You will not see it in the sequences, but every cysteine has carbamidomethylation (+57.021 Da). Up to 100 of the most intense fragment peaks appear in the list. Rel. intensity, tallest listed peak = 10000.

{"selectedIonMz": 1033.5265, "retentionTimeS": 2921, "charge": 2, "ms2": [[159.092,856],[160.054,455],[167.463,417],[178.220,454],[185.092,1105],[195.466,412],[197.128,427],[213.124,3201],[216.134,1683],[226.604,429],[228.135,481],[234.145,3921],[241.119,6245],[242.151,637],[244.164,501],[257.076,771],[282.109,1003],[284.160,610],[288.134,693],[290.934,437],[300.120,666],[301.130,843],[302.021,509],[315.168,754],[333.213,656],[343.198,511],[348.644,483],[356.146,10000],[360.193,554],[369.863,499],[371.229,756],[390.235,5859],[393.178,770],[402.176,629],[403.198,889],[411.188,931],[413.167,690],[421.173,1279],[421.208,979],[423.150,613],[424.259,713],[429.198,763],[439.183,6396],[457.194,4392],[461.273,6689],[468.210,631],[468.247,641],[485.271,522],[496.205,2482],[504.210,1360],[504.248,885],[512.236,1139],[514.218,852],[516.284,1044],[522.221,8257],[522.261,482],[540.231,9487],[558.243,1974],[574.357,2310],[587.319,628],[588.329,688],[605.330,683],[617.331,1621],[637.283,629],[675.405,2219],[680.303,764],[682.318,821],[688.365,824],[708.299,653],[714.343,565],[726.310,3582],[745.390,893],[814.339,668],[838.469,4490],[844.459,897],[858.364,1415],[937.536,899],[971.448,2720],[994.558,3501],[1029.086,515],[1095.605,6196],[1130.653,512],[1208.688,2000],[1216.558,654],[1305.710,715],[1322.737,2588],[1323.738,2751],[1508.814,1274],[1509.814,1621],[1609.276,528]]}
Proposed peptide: [Delta:H(2)C(2)]-VDDTTWNLTGVYTIAGVSK 90%
Modified residues: an acetaldehyde adduct on the N-terminus; Calculated monoisotopic mass: 2065.0368 Da; Precursor error: +0.8 ppm; Share of listed intensity explained: 71%; Cleavages seen: 16 of 18; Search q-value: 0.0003; Protein's organism: Flavobacterium johnsoniae; Measured neutral mass: 2065.038 Da
Peak identities: y2 = 234.145, y3 = 333.213, y4 = 390.235, y5 = 461.273, y6 = 574.357, y7 = 675.405, y8 = 838.469, y9 = 937.536, y10 = 994.558, y11 = 1095.605, y12 = 1208.688, y13 = 1322.737, y14 = 1508.814, b2 = 241.119, b3 = 356.146, b4 = 457.194, b5 = 558.243, b7 = 858.364, b8 = 971.448, y2-18 = 216.134, y13-17 = 1305.710, b4-18 = 439.183, b5-18 = 540.231, b6-18 = 726.310, a2 = 213.124, a4 = 429.198, NL internal = 228.135, IAG internal = 242.151, TW internal = 288.134, WN internal = 301.130, AGVS internal = 315.168, TIAG internal = 343.198, LTGV internal = 371.229, TWN internal = 402.176, TGVY internal = 421.208, DTTW internal = 504.210, imm W = 159.092, y13 iso1 = 1323.738, y14 iso1 = 1509.814

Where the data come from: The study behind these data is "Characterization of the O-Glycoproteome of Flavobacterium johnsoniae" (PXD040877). The sample material stems from Flavobacterium johnsoniae UW101. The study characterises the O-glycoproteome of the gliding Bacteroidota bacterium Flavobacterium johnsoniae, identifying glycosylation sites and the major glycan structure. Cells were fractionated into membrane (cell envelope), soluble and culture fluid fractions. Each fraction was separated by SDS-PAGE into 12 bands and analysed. Sample conditions: strain: UW101; extract: SDS-PAGE gel bands, trypsin digest. Protease for the digest: trypsin. Spectrometer: Orbitrap Fusion Lumos.